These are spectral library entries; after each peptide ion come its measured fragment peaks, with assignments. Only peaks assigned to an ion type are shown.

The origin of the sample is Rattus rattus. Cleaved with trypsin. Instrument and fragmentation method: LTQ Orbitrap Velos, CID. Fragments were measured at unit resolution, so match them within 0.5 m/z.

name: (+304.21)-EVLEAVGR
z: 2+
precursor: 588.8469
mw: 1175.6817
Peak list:
175.1:4 = y1
232.2:5 = y2
331.3:4 = y3
402.3:53 = y4
403.3:7 = y4 M+1
406.3:6 = a1
434.3:75 = b1
435.4:10 = b1 M+1
505.5:9 = a2
513.4:5 = y5-H2O
531.3:21 = y5
532.4:9 = y5 M+1
533.3:37 = b2
534.3:5 = b2 M+1
626.5:4 = y6-H2O
644.4:63 = y6
645.4:16 = y6 M+1
646.5:22 = b3
647.5:4 = b3 M+1
725.5:3 = y7-H2O
743.5:100 = y7
744.5:34 = y7 M+1
775.5:38 = b4
776.5:12 = b4 M+1
846.6:20 = b5
847.7:7 = b5 M+1
945.7:13 = b6
946.6:4 = b6 M+1
1002.6:6 = b7
1003.7:3 = b7 M+1
//
Probability correct: 0.99

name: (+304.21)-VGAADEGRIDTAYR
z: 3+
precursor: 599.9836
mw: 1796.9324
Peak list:
338.3:2 = y2
376.4:4 = a1
404.4:19 = b1
405.3:2 = b1 M+1
409.3:2 = y3
461.4:5 = b2
476.5:54 = y8++
493.3:3 = y4-NH3
510.3:58 = y4
511.3:14 = y4 M+1
540.9:100 = y9++
603.4:4 = b4
625.3:12 = y5
626.3:2 = y5 M+1
645.0:34 = b10++
698.1:39 = y13++
718.5:43 = b5
719.5:13 = b5 M+1
731.2:11 = b12++
738.6:16 = y6
739.5:4 = y6 M+1
847.5:12 = b6
848.6:4 = b6 M+1
//
Probability correct: 0.99

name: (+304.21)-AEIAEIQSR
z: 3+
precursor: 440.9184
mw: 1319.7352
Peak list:
175.2:7 = y1
252.2:9 = y4++
262.2:34 = y2
316.8:10 = y5++
345.2:73 = b4++
352.4:41 = y6++
372.2:6 = y3-H2O
376.3:10 = b1
377.3:2 = b1 M+1
390.3:93 = y3
391.3:9 = y3 M+1
408.9:18 = y7++
409.9:55 = b5++
466.4:70 = b6++
503.3:93 = y4
504.3:20 = y4 M+1
505.3:80 = b2
506.3:11 = b2 M+1
530.3:11 = b7++
573.9:20 = b8++
600.4:2 = b3-H2O
614.4:6 = y5-H2O
618.4:100 = b3
619.5:13 = b3 M+1
632.3:91 = y5
633.3:21 = y5 M+1
685.4:4 = y6-H2O
689.5:27 = b4
690.5:5 = b4 M+1
703.4:36 = y6
704.4:8 = y6 M+1
816.6:2 = y7
818.5:53 = b5
819.5:13 = b5 M+1
931.6:1 = b6
//
Probability correct: 0.99

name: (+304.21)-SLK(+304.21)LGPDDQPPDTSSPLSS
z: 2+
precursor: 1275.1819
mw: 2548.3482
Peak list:
385.3:10 = y4-H2O
403.3:7 = y4
472.2:4 = y5-H2O
477.3:12 = a2
505.3:4 = b2
577.3:5 = y6
937.8:16 = b3
969.6:7 = y10-H2O
987.5:83 = y10
988.6:32 = y10 M+1
1050.8:23 = b4
1051.7:9 = b4 M+1
1089.8:4 = b5-H2O
1097.7:14 = y11-H2O
1115.6:20 = y11
1116.6:17 = y11 M+1
1230.5:8 = y12
1231.4:6 = y12 M+1
1319.8:48 = b7
1320.8:22 = b7 M+1
1345.8:5 = y13
1434.8:93 = b8
1435.9:63 = b8 M+1
1499.7:17 = y15
1500.7:9 = y15 M+1
1546.0:10 = b9-NH3
1563.0:100 = b9
1563.9:51 = b9 M+1
1612.7:5 = y16
1613.8:4 = y16 M+1
1660.1:21 = b10
1661.1:6 = b10 M+1
1872.1:12 = b12
1873.2:13 = b12 M+1
1956.1:6 = b13-NH3
//
Probability correct: 0.99